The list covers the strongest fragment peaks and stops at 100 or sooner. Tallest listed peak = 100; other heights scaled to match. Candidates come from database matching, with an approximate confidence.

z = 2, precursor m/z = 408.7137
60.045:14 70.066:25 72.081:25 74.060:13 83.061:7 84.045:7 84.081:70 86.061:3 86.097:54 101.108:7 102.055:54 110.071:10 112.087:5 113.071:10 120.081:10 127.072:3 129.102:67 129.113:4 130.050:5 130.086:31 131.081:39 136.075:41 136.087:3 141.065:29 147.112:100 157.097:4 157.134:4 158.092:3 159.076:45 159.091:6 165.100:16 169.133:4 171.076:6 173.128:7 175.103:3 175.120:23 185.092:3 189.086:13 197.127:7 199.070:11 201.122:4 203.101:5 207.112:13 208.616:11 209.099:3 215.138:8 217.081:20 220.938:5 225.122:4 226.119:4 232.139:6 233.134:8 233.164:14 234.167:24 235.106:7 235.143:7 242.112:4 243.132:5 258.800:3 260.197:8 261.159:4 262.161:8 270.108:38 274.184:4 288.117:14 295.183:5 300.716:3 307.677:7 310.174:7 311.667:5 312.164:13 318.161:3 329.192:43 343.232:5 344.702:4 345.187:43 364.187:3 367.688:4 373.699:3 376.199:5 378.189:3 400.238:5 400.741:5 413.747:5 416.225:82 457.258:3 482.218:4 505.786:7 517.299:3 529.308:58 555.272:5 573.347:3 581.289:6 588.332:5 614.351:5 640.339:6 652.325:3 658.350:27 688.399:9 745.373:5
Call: ASELSPGR
Assignment confidence: 99%
Modifications: none
Monoisotopic mass: 815.4137 Da
Error: -1.1 ppm
Share of listed intensity explained: 43%
Backbone bonds with an ion: 7 of 7
Measured neutral mass: 815.413 Da
Matched peaks:
| m/z | ion |
|---|---|
| 416.225 | y_4 |
| 529.308 | y_5 |
| 102.055 | imm E |
| 86.097 | imm L/I |
| 159.076 | b_2 |
| 329.192 | y_3 |
| 131.081 | a_2 |
| 270.108 | b_3-H2O |
| 141.065 | b_2-H2O |
| 658.350 | y_6 |
| 70.066 | imm P |
| 175.120 | y_1 |
| 288.117 | b_3 |
| 60.045 | imm S |
| 312.164 | y_3-NH3 |
| 208.616 | y_4++ |
| 84.045 | imm E-H2O |
| 232.139 | y_2 |
| 640.339 | y_6-H2O |
| 112.087 | imm R-NH3 |
| 745.373 | y_7 |
| 242.112 | internal SPG |
| 129.113 | imm R |
| 364.187 | y_7-H2O++ |
| 158.092 | y_1-NH3 |

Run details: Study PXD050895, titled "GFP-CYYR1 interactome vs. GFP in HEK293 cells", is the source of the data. The sample is from Homo sapiens. Recorded for this sample: strain: HEK293; material: cell lysate; extract: GFP-Trap affinity pull-down. The protein sample was treated with trypsin for digestion. The instrument was Q Exactive HF-X, and the fragmentation method was HCD.